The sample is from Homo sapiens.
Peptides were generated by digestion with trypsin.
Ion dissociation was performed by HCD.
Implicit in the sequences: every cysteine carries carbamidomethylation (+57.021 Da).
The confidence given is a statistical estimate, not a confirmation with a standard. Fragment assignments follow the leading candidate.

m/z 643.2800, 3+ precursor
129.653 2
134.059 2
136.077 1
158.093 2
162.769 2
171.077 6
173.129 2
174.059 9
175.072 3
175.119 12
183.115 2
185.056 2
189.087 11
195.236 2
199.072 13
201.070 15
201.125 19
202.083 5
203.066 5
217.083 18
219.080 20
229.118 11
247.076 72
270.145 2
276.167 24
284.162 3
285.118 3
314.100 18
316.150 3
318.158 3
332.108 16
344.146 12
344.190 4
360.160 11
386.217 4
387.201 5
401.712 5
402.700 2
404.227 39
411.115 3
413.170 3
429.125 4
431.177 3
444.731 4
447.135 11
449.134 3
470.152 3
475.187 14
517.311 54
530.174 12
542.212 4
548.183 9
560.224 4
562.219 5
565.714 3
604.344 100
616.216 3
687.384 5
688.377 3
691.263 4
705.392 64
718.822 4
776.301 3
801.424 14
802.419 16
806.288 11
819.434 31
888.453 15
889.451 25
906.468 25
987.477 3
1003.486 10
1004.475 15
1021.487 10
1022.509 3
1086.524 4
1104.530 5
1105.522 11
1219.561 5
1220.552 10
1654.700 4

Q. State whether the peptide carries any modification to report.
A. No.

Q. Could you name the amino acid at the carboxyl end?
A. R (arginine).

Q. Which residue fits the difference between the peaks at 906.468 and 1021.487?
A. That is a gap of 115.019, so it matches aspartate (D) (residue mass 115.027).

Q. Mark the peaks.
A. 175.119 -> y1 +R; 276.167 -> y2 +T; 404.227 -> y3 +Q; 517.311 -> y4 +L; 604.344 -> y5 +S; 705.392 -> y6 +T; 819.434 -> y7 +N; 906.468 -> y8 +S; 1021.487 -> y9 +D; 247.076 -> b2 +MD; 360.160 -> b3 +I; 475.187 -> b4 +D; 562.219 -> b5 +S; 691.263 -> b6 +E; 806.288 -> b7 +D; 158.093 -> y1-NH3; 386.217 -> y3-H2O; 387.201 -> y3-NH3; 687.384 -> y6-H2O; 344.190 -> y6-H2O²⁺; 801.424 -> y7-H2O; 401.712 -> y7-NH3²⁺; 888.453 -> y8-H2O; 444.731 -> y8-H2O²⁺; 1003.486 -> y9-H2O; 1004.475 -> y9-NH3; 1104.530 -> y10-H2O; 1105.522 -> y10-NH3; 1219.561 -> y11-H2O; 1220.552 -> y11-NH3; 219.080 -> a2; 171.077 -> internal TS-H2O; 173.129 -> internal SL-CO; 175.072 -> internal DS-CO; 183.115 -> internal SL-H2O; 185.056 -> internal DS-H2O; 189.087 -> internal TS; 199.072 -> internal SE-H2O; 201.125 -> internal SL; 202.083 -> internal SN; 203.066 -> internal DS; 217.083 -> internal SE; 229.118 -> internal DI; 314.100 -> internal DSE-H2O; 316.150 -> internal IDS; 332.108 -> internal DSE; 344.146 -> internal DID; 431.177 -> internal DIDS; 447.135 -> internal DSED

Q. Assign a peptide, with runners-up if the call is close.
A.
* MDIDSEDTDSNTSLQTR [high, 99%]

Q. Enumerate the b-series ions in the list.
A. b2, b3, b4, b5, b6 and b7.